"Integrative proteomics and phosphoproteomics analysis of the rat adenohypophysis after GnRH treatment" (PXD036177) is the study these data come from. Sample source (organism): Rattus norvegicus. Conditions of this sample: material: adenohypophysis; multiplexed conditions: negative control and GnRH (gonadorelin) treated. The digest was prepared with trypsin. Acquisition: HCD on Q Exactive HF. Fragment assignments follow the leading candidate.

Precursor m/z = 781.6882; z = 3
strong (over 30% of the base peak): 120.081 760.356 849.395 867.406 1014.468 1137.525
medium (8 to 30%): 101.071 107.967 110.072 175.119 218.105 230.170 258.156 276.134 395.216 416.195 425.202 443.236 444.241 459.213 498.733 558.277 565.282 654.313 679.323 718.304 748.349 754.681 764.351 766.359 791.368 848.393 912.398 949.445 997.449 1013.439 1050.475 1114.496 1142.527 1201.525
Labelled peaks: immonium Q = 101.071; immonium H = 110.072; immonium F = 120.081; y1 = 175.119; cleaved tag = 230.170; y2-CH4SO = 258.156; int(FQ) = 276.134; y3-CH4SO = 395.216; y3 = 459.213; y4 = 558.277; b3 = 565.282; y5-CH4SO = 654.313; b5 = 679.323; y5 = 718.304; b6-H2O = 748.349; prec-CH4SO 3+ = 760.356; b6 = 766.359; y6-CH4SO = 791.368; y7-CH4SO = 848.393; b7-H2O = 849.395; b7 = 867.406; y7 = 912.398; y8-CH4SO = 949.445; y8 = 1013.439; b8 = 1014.468; y9 = 1114.496; y10-CH4SO = 1137.525; b9 = 1142.527; y10 = 1201.525
Best match: [+229.1629]-YGDGGSTFQSTTGHC[+57.0215]VHM[+15.9949]R
Posterior probability: 99%
Elemental formula: C94[13C]4H148N29[15N]O33S2
Mass error: +2.4 ppm
Protein's organism: Rattus norvegicus
Observed mass: 2342.043 Da
Order not fixed by the main ion series: Y1-D3, G13-H14, H17-M18